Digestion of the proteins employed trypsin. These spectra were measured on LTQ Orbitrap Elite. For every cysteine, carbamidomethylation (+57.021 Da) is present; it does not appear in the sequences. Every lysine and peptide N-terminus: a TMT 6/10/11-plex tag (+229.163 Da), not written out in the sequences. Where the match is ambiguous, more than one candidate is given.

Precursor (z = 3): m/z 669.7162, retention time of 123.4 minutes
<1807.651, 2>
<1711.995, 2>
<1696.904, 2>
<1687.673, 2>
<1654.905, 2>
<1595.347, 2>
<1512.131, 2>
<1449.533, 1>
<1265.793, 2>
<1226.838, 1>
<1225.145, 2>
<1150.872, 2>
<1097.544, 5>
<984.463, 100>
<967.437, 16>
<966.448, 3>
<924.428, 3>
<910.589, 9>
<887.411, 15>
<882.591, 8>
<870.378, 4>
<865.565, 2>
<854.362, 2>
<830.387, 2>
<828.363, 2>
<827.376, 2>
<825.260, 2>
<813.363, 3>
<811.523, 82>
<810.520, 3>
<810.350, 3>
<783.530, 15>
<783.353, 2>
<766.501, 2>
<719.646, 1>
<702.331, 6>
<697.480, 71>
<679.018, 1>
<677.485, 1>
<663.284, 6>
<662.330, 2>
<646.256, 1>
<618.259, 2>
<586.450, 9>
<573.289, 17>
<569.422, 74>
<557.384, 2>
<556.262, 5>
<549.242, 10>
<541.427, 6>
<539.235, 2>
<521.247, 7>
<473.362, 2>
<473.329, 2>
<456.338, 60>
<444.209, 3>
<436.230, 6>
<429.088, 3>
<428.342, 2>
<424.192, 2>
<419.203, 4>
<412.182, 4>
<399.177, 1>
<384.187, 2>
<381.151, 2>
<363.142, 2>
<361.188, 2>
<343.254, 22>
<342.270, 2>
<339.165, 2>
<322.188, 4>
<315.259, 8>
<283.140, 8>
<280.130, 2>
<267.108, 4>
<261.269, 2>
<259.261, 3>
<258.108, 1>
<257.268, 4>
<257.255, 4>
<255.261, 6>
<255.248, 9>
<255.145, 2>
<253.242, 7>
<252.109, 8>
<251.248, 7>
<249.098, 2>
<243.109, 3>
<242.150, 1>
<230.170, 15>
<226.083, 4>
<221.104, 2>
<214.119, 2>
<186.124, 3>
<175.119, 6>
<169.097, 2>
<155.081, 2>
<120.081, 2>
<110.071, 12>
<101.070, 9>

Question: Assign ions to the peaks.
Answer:
| m/z | ion |
|---|---|
| 175.119 | y1 |
| 322.188 | y2 |
| 436.230 | y3 |
| 573.289 | y4 |
| 702.331 | y5 |
| 830.387 | y6 |
| 887.411 | y7 |
| 444.209 | y7(2+) |
| 984.463 | y8 |
| 1097.544 | y9 |
| 343.254 | b1 |
| 456.338 | b2 |
| 569.422 | b3 |
| 697.480 | b4 |
| 811.523 | b5 |
| 910.589 | b6 |
| 419.203 | y3-NH3 |
| 556.262 | y4-NH3 |
| 813.363 | y6-NH3 |
| 870.378 | y7-NH3 |
| 966.448 | y8-H2O |
| 967.437 | y8-NH3 |
| 315.259 | a1 |
| 428.342 | a2 |
| 541.427 | a3 |
| 783.530 | a5 |
| 882.591 | a6 |
| 155.081 | int(PG) |
| 186.124 | int(NV-CO) |
| 214.119 | int(NV) |
| 242.150 | int(LQ) |
| 243.109 | int(QN) |
| 249.098 | int(EH-H2O) |
| 252.109 | int(HN) |
| 258.108 | int(QE) |
| 267.108 | int(EH) |
| 283.140 | int(PGQ) |
| 363.142 | int(EHN-H2O) |
| 381.151 | int(EHN) |
| 399.177 | int(HNF) |
| 412.182 | int(PGQE) |
| 549.242 | int(PGQEH) |
| 663.284 | int(PGQEHN) |
| 101.070 | immonium Q |
| 110.071 | immonium H |
| 120.081 | immonium F |
| 230.170 | cleaved tag |

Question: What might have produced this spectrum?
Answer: ILLQNVIPGQEHNFR (confidence 99%)

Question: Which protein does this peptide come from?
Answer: Metalloendopeptidase (A0A3Q2D018), residues 192 to 206.

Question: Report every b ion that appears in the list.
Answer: b1, b2, b3, b4, b5 and b6.

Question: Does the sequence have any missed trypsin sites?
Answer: None.

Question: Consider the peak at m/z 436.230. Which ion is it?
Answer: Peak at m/z 436.230, assigned y3: the last 3 residues (NFR), charge 1+.